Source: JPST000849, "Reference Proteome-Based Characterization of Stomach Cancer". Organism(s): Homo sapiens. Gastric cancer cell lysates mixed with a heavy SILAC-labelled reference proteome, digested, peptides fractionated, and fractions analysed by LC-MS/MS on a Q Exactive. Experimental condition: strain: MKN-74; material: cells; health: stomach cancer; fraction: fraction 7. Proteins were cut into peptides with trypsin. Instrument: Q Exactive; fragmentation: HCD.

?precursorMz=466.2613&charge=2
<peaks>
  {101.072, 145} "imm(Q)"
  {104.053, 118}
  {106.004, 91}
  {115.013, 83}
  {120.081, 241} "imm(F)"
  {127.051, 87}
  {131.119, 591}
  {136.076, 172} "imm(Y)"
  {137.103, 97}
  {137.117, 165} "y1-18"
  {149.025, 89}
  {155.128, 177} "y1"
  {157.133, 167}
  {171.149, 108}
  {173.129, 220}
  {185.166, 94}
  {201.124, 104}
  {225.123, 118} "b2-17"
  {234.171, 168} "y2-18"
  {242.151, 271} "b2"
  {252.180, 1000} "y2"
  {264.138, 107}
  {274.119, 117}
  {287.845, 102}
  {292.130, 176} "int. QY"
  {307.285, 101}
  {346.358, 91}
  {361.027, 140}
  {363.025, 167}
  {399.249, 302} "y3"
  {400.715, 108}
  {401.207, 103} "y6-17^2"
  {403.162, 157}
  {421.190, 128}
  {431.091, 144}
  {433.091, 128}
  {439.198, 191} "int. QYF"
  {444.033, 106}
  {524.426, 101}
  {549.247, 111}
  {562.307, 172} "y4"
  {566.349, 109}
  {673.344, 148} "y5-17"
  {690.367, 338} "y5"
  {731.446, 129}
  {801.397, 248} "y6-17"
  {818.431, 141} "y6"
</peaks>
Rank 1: LQQYFPK(+8.01) - 99%
Mods: a heavy SILAC label on K7 | Formula: C39[13C]6H66N8[15N]2O11 | Error: +2.8 ppm | Bonds covered: 6 of 6 | Source protein: Ubiquitin carboxyl-terminal hydrolase 48 (USP48, Q86UV5) | Species: Homo sapiens | Residues whose order the peaks leave open: none